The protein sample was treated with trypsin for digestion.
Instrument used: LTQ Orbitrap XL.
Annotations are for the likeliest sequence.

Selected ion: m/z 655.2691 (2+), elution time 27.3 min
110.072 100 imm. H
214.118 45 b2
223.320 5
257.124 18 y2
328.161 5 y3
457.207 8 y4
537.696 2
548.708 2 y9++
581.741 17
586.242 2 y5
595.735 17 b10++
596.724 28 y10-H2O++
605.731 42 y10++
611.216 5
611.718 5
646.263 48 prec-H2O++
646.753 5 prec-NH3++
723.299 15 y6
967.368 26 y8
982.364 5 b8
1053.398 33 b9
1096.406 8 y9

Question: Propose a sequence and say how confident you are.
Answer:
1. VNEDEHEEAHT: 0.99